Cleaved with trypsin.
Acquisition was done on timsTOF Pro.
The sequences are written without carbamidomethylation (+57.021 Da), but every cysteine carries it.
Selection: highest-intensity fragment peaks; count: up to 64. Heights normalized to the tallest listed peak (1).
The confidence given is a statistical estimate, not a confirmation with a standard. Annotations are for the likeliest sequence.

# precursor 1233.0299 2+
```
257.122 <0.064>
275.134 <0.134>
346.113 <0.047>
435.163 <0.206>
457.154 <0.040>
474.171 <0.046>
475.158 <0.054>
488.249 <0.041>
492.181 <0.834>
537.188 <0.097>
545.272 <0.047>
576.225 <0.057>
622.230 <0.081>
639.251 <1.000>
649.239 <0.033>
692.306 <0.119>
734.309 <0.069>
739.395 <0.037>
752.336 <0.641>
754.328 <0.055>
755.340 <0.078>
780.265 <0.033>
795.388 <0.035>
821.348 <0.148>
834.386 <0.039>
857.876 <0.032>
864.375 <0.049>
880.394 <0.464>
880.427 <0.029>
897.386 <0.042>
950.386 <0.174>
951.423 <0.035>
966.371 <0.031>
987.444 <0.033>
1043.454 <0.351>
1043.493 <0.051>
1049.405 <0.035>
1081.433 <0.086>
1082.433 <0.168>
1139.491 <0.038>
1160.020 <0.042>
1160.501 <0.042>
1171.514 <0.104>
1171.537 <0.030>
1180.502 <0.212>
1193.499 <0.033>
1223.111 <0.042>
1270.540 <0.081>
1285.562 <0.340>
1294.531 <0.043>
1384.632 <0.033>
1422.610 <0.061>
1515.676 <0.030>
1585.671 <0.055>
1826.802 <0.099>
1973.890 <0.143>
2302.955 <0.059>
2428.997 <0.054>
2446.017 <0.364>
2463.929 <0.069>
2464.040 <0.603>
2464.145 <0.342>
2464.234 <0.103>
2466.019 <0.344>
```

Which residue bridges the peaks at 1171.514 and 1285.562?
The residue matching the gap of 114.048 is asparagine (N), residue mass 114.043.

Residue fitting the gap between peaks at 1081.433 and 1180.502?
Observed 99.069, residue mass 99.068, matched to valine (V).

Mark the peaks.
y2 = 275.13, y3 = 435.16, y4 = 492.18, y5 = 639.25, y6 = 752.34, y7 = 880.39, y8 = 1043.45, y9 = 1171.51, y10 = 1285.56, y11 = 1384.63, y12 = 1515.68, b4 = 488.25, b5 = 545.27, b6 = 692.31, b7 = 821.35, b8 = 950.39, b9 = 1081.43, b10 = 1180.50, b11 = 1294.53, b12 = 1422.61, b13 = 1585.67, b15 = 1826.80, b16 = 1973.89, y2-H2O = 257.12, y4-H2O = 474.17, y4-NH3 = 475.16, y5-NH3 = 622.23, int GCQ = 346.11

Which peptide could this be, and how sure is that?
ITCLGM(+15.99)EEMVNQYQLFGCQQ, high

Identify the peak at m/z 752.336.
The ion at m/z 752.336 is y6, corresponding to the last 6 residues (LFGCQQ), charge 1+.

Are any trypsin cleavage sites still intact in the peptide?
No missed cleavages.

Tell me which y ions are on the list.
y2, y3, y4, y5, y6, y7, y8, y9, y10, y11 and y12.

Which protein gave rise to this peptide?
Uncharacterized protein (LOC116042790, A0A8C9WZR1, Sander lucioperca), residues 1632 to 1651 (shared; other genes: 2).